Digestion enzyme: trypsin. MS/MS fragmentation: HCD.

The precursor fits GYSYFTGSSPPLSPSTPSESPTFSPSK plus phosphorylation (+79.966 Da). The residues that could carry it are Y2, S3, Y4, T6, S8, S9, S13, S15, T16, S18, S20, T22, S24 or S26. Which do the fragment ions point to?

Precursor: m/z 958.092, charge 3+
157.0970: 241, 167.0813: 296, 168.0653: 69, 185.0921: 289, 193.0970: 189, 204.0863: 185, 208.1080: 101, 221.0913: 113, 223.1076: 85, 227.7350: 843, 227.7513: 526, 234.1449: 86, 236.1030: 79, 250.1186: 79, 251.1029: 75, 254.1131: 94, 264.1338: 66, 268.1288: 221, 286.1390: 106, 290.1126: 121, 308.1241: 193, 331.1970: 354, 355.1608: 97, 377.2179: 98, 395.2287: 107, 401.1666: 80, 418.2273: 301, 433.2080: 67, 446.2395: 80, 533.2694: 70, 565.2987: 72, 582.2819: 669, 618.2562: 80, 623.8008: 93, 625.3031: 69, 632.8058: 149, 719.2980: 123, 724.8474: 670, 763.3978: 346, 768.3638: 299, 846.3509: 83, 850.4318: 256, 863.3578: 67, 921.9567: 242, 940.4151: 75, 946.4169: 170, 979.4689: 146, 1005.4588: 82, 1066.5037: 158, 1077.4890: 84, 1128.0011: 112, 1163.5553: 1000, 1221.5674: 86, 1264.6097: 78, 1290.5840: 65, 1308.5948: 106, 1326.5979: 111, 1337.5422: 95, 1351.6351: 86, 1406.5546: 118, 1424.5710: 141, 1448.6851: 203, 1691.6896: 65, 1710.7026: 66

GYSYFTGSS[+79.9663]PPLSPSTPSESPTFSPSK, with S9 as the site. S9, not S8, is consistent with b8+ at 863.3578 and y19++ at 1005.4588. Judged by b6+ at 719.2980, y19++ at 1005.4588 and y21++ at 1077.4890, the fit is to S9 and not to T6. The ion evidence from y15++ at 768.3638, y18++ at 921.9567 and b12+ at 1337.5422 matches a modified S9 and not a modification on S13.

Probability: 98%
Peak labels: 1163.56: y11+, 724.85: y14++, 582.28: y11++, 331.20: y3+, 763.40: y7+, 418.23: y4+, 768.36: y15++, 167.08: int. SP-H2O, 185.09: int. SP, 850.43: y8+, 921.96: y18++, 157.10: y3-H2O++, 268.13: int. PST-H2O, 1448.69: y14+, 308.12: b3+, 193.10: a2+, 1066.50: y10+, 632.81: y12++, 979.47: y9+, 1424.57: b13+, 719.30: b6+, 290.11: b3-H2O+, 1406.55: b13-H2O+, 221.09: b2+, 1128.00: y22++, 1326.60: y25++, 395.23: int. PPLS, 286.14: int. PST, 1337.54: b12+, 623.80: y12-H2O++, 1351.64: y13+, 234.14: y2+, 223.11: int. YS-CO, 1077.49: y21++, 1005.46: y19++, 401.17: int. PSES, 618.26: b5+, 1264.61: y12+, 251.10: int. YS, 565.30: y5+, 433.21: int. SPTF, 863.36: b8+, 1691.69: b16-H2O+